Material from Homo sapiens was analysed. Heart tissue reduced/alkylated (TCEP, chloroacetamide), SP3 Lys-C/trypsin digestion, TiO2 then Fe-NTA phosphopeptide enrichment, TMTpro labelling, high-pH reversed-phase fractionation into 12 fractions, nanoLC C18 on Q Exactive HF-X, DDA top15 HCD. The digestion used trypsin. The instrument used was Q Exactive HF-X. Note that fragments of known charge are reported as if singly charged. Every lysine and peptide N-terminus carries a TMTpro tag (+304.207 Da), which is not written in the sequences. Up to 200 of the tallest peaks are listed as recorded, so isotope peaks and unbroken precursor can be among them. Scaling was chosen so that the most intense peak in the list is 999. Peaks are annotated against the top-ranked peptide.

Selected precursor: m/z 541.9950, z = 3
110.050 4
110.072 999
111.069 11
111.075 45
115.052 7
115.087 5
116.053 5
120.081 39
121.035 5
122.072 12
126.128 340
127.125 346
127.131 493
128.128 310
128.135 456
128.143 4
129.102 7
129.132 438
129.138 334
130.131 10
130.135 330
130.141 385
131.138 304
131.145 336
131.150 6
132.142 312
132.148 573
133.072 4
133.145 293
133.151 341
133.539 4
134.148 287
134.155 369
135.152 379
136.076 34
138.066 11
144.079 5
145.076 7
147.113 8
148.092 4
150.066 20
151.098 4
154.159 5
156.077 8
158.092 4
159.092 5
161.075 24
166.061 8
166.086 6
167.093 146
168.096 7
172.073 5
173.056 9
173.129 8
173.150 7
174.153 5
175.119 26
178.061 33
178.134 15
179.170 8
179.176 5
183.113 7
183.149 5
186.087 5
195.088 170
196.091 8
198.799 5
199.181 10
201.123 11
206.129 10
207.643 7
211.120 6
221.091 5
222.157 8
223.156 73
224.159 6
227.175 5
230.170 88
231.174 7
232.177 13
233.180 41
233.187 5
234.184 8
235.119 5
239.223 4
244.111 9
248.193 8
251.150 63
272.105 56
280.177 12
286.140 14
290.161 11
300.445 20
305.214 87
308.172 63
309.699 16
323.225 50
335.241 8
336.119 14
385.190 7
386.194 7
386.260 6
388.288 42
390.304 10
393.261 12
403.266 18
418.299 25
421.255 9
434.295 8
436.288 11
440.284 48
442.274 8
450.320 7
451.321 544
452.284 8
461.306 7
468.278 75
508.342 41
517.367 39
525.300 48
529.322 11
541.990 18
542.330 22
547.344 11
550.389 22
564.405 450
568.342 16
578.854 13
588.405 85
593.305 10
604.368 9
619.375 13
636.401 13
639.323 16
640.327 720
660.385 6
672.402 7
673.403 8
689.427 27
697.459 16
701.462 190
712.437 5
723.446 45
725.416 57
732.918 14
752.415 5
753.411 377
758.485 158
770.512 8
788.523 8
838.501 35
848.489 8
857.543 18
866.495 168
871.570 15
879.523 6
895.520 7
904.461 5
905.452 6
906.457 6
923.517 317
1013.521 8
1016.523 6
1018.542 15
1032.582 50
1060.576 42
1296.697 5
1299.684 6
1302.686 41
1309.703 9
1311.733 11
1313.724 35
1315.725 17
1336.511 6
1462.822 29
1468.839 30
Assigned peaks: 451.321 [y1], 564.405 [y2], 701.462 [y3], 758.485 [y4], 871.570 [y5], 436.288 [y5++], 578.854 [y8++], 468.278 [b1], 525.300 [b2], 640.327 [b3], 753.411 [b4], 866.495 [b5], 923.517 [b6], 1060.576 [b7], 434.295 [y1-NH3], 848.489 [b5-H2O], 440.284 [a1], 725.416 [a4], 838.501 [a5], 895.520 [a6], 1032.582 [a7], 167.093 [int(GH-CO)], 173.056 [int(GD)], 195.088 [int(GH)], 199.181 [int(LL-CO)], 223.156 [int(HL-CO)], 227.175 [int(LL)], 251.150 [int(HL)], 286.140 [int(GDL)], 308.172 [int(LGH)], 421.255 [int(LLGH)], 110.072 [imm H], 136.076 [imm Y], 305.214 [intact tag], 126.128 [tag reporter], 127.125 [tag reporter], 127.131 [tag reporter], 128.128 [tag reporter], 128.135 [tag reporter], 129.132 [tag reporter], 129.138 [tag reporter], 130.131 [tag reporter], 130.135 [tag reporter], 130.141 [tag reporter], 131.138 [tag reporter], 131.145 [tag reporter], 131.150 [tag reporter], 132.142 [tag reporter], 132.148 [tag reporter], 133.145 [tag reporter], 133.151 [tag reporter], 134.148 [tag reporter], 134.155 [tag reporter], 135.152 [tag reporter], 111.075 [imm H isotope], 168.096 [int(GH-CO) isotope], 196.091 [int(GH) isotope], 224.159 [int(HL-CO) isotope]
Rank 1: YGDLLGHLK
Confidence: very strong
Next best: none found
Modified residues: only the fixed ones
Elemental formula: C63[13C]14H124N14[15N]4O19
Calculated monoisotopic mass: 1622.9641 Da
Explained intensity: 88%
Cleavages seen: 8 of 8
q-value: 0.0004
Protein's organism: Homo sapiens